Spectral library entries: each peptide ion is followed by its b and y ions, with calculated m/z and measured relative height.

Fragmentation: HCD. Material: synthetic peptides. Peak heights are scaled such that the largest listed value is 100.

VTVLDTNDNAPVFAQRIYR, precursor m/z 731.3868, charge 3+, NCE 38
peak 175.119 48 [y1] | peak 201.123 64 [b2] | peak 300.192 6 [b3] | peak 338.182 8 [y2] | peak 451.266 10 [y3] | peak 477.269 2 [y7++] | peak 526.804 2 [y8++] | peak 575.330 44 [y9++] |
peak 610.849 22 [y10++] | peak 667.870 100 [y11++] | peak 725.383 14 [y12++] | peak 782.405 25 [y13++] | peak 806.463 4 [y6] | peak 832.929 71 [y14++] | peak 890.442 56 [y15++] | peak 946.984 34 [y16++] |
peak 953.532 3 [y7] | peak 996.518 13 [y17++] | peak 1047.042 4 [y18++] | peak 1149.653 11 [y9]

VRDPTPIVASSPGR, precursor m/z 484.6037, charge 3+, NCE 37
peak 165.100 4 [y3++] | peak 175.119 79 [y1] | peak 232.140 3 [y2] | peak 256.177 4 [b2] | peak 285.156 3 [b5++] | peak 329.193 28 [y3] | peak 333.682 15 [b6++] | peak 371.204 31 [b3] |
peak 416.225 21 [y4] | peak 468.257 17 [b4] | peak 503.257 66 [y5] | peak 541.304 15 [y11++] | peak 569.304 75 [b5] | peak 574.294 100 [y6] | peak 639.346 3 [b13++] | peak 666.357 5 [b6] |
peak 673.363 74 [y7] | peak 779.441 51 [b7] | peak 786.447 7 [y8] | peak 878.509 5 [b8] | peak 883.500 5 [y9]

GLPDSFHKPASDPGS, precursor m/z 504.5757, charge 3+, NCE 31
peak 106.050 1 [y1] | peak 163.071 4 [y2] | peak 171.113 28 [b2] | peak 260.124 100 [y3] | peak 375.151 7 [y4] | peak 448.217 2 [y9++] | peak 462.183 1 [y5] | peak 470.225 1 [b5] |
peak 521.751 1 [y10++] | peak 525.772 2 [b10++] | peak 565.267 8 [y11++] | peak 622.781 6 [y12++] | peak 626.801 3 [b12++] | peak 630.273 20 [y7] | peak 671.307 73 [y13++] | peak 675.328 1 [b13++] |
peak 703.839 1 [b14++] | peak 754.352 1 [b7] | peak 758.368 12 [y8] | peak 895.427 7 [y9] | peak 1042.495 1 [y10] | peak 1129.527 3 [y11] | peak 1244.554 1 [y12]

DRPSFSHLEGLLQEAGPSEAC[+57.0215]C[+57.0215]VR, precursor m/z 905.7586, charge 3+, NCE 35
peak 175.119 100 [y1] | peak 272.135 16 [b2] | peak 274.187 10 [y2] | peak 414.193 72 [b7++] | peak 434.218 11 [y3] | peak 470.735 24 [b8++] | peak 535.257 23 [b9++] | peak 563.767 69 [b10++] |
peak 594.249 12 [y4] | peak 603.289 12 [b5] | peak 620.309 9 [b11++] | peak 665.286 28 [y5] | peak 690.321 57 [b6] | peak 794.328 7 [y6] | peak 827.379 37 [b7] | peak 881.360 11 [y7]

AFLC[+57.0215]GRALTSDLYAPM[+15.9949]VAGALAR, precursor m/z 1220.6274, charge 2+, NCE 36
peak 175.119 37 [y1] | peak 219.113 19 [b2] | peak 246.156 5 [y2] | peak 332.197 8 [b3] | peak 359.240 4 [y3] | peak 430.277 6 [y4] | peak 487.299 10 [y5] | peak 492.228 4 [b4] |
peak 558.336 9 [y6] | peak 596.793 8 [b11++] | peak 657.404 11 [y7] | peak 705.350 20 [b6] | peak 734.866 2 [b13++] | peak 770.385 4 [b14++] | peak 776.387 3 [b7] | peak 776.395 3 [y15++] |
peak 889.471 6 [b8] | peak 901.492 7 [y9] | peak 972.530 3 [y10] | peak 990.519 5 [b9] | peak 1135.593 2 [y11] | peak 1192.578 100 [b11] | peak 1248.677 7 [y12] | peak 1305.662 10 [b12] |
peak 1468.725 16 [b13] | peak 1539.762 34 [b14]

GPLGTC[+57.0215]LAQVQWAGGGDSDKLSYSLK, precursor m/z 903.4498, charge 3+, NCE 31
peak 147.113 25 [y1] | peak 155.081 100 [b2] | peak 260.197 15 [y2] | peak 268.166 26 [b3] | peak 325.187 18 [b4] | peak 347.229 24 [y3] | peak 419.755 2 [y7++] | peak 426.235 15 [b5] |
peak 510.292 13 [y4] | peak 520.785 8 [y9++] | peak 586.265 7 [b6] | peak 597.324 29 [y5] | peak 606.809 10 [y11++] | peak 635.320 17 [y12++] | peak 663.830 34 [y13++] | peak 699.349 44 [y14++] |
peak 699.349 44 [b7] | peak 710.408 17 [y6] | peak 770.387 16 [b8] | peak 792.389 23 [y15++] | peak 838.503 21 [y7] | peak 856.418 10 [y16++] | peak 898.445 37 [b9] | peak 905.952 14 [y17++] |
peak 969.981 11 [y18++] | peak 997.514 23 [b10] | peak 1005.500 20 [y19++] | peak 1040.562 17 [y9] | peak 1062.042 10 [y20++] | peak 1125.572 26 [b11] | peak 1142.057 13 [y21++] | peak 1155.589 6 [y10] |
peak 1181.560 4 [b23++] | peak 1192.581 9 [y22++] | peak 1212.611 20 [y11] | peak 1221.092 25 [y23++] | peak 1269.632 22 [y12] | peak 1277.634 5 [y24++] | peak 1326.654 81 [y13] | peak 1397.691 52 [y14] |
peak 1583.770 28 [y15] | peak 1711.829 6 [y16] | peak 1810.897 3 [y17]

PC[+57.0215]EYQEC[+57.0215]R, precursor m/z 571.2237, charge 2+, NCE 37
peak 175.119 13 [y1] | peak 258.091 29 [b2] | peak 335.150 29 [y2] | peak 387.133 13 [b3] | peak 464.192 11 [y3] | peak 522.697 1 [y7++] | peak 550.197 3 [b4] | peak 592.251 18 [y4] |
peak 755.314 50 [y5] | peak 884.357 60 [y6] | peak 1044.387 100 [y7]

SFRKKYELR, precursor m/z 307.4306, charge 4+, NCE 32
peak 175.119 72 [y1] | peak 288.203 100 [y2] | peak 324.203 2 [b5++] | peak 331.538 5 [y7+++] | peak 380.561 21 [y8+++] | peak 391.209 3 [b3] | peak 417.246 56 [y3] | peak 418.753 1 [y6++] |
peak 496.804 6 [y7++] | peak 519.304 3 [b4] | peak 580.309 51 [y4] | peak 647.399 2 [b5] | peak 708.404 6 [y5]

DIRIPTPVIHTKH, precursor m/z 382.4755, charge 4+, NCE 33
peak 156.077 100 [y1] | peak 193.113 5 [y3++] | peak 229.118 2 [b2] | peak 249.655 1 [b4++] | peak 261.643 4 [y4++] | peak 277.833 4 [y7+++] | peak 298.182 5 [b5++] | peak 318.185 5 [y5++] |
peak 348.706 1 [b6++] | peak 367.719 3 [y6++] | peak 385.219 54 [y3] | peak 416.245 21 [y7++] | peak 433.595 1 [y11+++] | peak 466.769 2 [y8++] | peak 498.303 34 [b4] | peak 522.278 12 [y4] |
peak 635.362 12 [y5] | peak 696.404 2 [b6] | peak 734.431 4 [y6] | peak 831.484 2 [y7]

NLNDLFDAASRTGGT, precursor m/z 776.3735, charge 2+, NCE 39
peak 120.066 3 [y1] | peak 177.087 4 [y2] | peak 228.134 71 [b2] | peak 234.108 1 [y3] | peak 335.156 6 [y4] | peak 342.177 11 [b3] | peak 457.204 23 [b4] | peak 491.257 8 [y5] |
peak 548.275 4 [y11++] | peak 570.288 2 [b5] | peak 578.289 28 [y6] | peak 649.326 31 [y7] | peak 688.334 1 [b13++] | peak 720.363 100 [y8] | peak 835.390 57 [y9] | peak 903.421 1 [b8] |
peak 982.459 56 [y10] | peak 1095.543 23 [y11] | peak 1210.570 13 [y12] | peak 1324.613 17 [y13]

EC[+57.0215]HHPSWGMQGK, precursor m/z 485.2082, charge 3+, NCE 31
peak 147.113 24 [y1] | peak 204.134 49 [y2] | peak 282.603 4 [b4++] | peak 290.081 6 [b2] | peak 331.129 4 [b5++] | peak 332.193 25 [y3] | peak 374.645 7 [b6++] | peak 427.139 34 [b3] |
peak 445.713 82 [y8++] | peak 463.233 19 [y4] | peak 496.196 13 [b8++] | peak 514.243 14 [y9++] | peak 520.255 100 [y5] | peak 561.716 12 [b9++] | peak 564.198 32 [b4] | peak 582.772 14 [y10++] |
peak 625.745 2 [b10++] | peak 654.256 8 [b11++] | peak 662.787 8 [y11++] | peak 706.334 84 [y6] | peak 748.283 5 [b6] | peak 793.366 63 [y7] | peak 890.419 48 [y8] | peak 991.384 6 [b8] |
peak 1027.478 3 [y9] | peak 1122.424 3 [b9]